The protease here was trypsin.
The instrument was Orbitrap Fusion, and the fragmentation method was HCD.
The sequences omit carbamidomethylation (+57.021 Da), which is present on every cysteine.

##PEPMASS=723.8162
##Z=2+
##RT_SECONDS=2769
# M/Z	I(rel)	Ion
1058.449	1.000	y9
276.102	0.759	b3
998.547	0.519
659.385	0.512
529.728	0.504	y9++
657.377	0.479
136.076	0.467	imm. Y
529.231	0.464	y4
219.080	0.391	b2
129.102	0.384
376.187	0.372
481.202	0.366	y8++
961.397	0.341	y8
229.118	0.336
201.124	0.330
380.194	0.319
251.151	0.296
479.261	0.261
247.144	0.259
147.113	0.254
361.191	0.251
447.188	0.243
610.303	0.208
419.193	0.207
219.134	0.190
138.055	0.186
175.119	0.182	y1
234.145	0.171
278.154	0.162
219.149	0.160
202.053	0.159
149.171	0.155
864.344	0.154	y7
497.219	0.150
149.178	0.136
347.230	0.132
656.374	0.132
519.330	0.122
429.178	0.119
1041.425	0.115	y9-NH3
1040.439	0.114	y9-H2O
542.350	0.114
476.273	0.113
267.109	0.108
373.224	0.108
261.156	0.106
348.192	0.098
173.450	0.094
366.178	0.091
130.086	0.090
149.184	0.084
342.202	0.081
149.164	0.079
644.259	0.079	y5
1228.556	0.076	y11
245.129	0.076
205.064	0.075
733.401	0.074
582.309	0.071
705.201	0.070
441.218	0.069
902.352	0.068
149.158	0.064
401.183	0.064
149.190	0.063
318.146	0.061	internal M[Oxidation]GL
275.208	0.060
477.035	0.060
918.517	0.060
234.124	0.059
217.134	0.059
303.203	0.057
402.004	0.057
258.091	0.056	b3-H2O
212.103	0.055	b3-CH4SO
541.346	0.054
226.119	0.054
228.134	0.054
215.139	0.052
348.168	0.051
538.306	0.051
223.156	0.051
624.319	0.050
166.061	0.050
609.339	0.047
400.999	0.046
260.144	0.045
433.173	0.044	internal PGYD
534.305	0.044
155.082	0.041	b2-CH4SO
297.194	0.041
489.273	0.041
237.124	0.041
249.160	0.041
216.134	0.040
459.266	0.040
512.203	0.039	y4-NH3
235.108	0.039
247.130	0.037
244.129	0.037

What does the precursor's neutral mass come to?
The value is 1445.618 Da, the product of (m/z − 1.00728) and 2.

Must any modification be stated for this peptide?
Yes, this peptide carries oxidation on M2.

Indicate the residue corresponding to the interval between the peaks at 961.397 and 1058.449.
Subtraction gives 97.052, which matches the residue mass of proline (P) (97.053).

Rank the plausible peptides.
AM[Oxidation]GLPPGYDGHCR - confident